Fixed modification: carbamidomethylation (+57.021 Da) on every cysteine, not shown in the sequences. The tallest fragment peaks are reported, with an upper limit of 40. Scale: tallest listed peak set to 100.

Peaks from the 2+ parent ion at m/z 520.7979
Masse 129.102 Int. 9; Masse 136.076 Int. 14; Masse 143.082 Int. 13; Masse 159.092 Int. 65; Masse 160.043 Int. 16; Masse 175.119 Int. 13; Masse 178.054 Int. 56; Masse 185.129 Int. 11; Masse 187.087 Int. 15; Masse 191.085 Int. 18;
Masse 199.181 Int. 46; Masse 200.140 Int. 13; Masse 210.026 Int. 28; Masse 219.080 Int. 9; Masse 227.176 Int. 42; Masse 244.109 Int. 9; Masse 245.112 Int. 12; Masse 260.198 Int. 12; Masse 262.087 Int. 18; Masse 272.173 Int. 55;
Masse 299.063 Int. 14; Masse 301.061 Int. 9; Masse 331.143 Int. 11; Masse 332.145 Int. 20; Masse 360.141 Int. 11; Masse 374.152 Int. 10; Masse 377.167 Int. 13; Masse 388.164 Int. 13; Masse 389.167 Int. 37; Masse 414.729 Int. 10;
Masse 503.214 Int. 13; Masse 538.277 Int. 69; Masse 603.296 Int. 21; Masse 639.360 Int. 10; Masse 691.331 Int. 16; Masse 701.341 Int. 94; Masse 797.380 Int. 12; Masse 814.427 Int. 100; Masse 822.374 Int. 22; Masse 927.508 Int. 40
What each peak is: 175.119 [y1 +R]; 272.173 [y2 +P]; 538.277 [y4 +HE]; 701.341 [y5 +Y]; 814.427 [y6 +L]; 927.508 [y7 +L]; 227.176 [b2 +IL]; 199.181 [a2]; 136.076 [Imm-Y]
Possible sequences:
1. ILLYHEPR (99%)
Formula: C49H77N13O12 | Calculated monoisotopic mass: 1039.5815 Da | Error: -0.2 ppm | Bond coverage: 6 of 7 | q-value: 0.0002 | Protein: PWWP domain-containing DNA repair factor 3A (Pwwp3a, Q6DID5) | Location: 372-379 | Organism: Mus musculus

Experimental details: In terms of species, the sample is from Mus musculus. Experimental condition: strain: EGFP-SSC cell line; material: spermatogonial stem cell lysate; time: 48 h differentiation co-culture; extract: biotin-streptavidin peptide pull-down, on-bead digest. Proteins were digested with trypsin. Acquired on Orbitrap Fusion Lumos. Fragments with a clear isotope pattern were recalculated as singly charged ions.